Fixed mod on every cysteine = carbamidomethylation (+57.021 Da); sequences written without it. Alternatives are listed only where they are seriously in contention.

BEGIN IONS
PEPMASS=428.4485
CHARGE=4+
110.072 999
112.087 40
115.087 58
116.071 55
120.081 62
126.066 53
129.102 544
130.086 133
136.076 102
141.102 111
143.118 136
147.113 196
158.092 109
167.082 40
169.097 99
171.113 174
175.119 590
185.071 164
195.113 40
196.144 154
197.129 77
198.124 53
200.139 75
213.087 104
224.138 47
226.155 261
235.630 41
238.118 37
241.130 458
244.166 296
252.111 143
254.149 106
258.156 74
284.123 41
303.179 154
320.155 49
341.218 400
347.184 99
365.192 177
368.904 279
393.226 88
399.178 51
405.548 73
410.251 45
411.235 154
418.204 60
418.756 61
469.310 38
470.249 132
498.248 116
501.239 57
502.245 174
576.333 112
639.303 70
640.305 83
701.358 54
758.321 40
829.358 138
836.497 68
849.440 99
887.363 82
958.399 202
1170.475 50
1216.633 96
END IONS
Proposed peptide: APAHAHDEEPDAEPPK
Posterior probability: 99%
Other contenders: none
Mass error: +0.2 ppm
Explained intensity: 42%
Protein: Protein transport protein sec16 (LOC118262578, A0A9R0EXU5)
Protein's organism: Spodoptera frugiperda
Precursor neutral mass: 1709.765 Da
Residues whose order the peaks leave open: A1-P2, A3-E8, P10-D11, A12-E13
Peak annotations: 147.113 [y1], 244.166 [y2], 341.218 [y3], 171.113 [y3^2], 169.097 [b2], 829.358 [b8], 958.399 [b9], 1170.475 [b11], 129.102 [y1-H2O], 130.086 [y1-NH3], 226.155 [y2-H2O], 639.303 [y6-NH3], 320.155 [y6-NH3^2], 141.102 [a2], 284.123 [internal PDA], 110.072 [imm(H)]

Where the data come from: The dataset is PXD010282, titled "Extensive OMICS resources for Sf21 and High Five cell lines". The study covers Spodoptera frugiperda and Trichoplusia ni. Conditions of this sample: strain: Sf21; material: cells; extract: tryptic peptides, high pH reversed-phase prefractionated; method: MaxQuant Andromeda peak list, HCD FTMS. The protease here was trypsin. Multiply charged fragments may be listed at their singly charged m/z, since the data were charge-deconvoluted.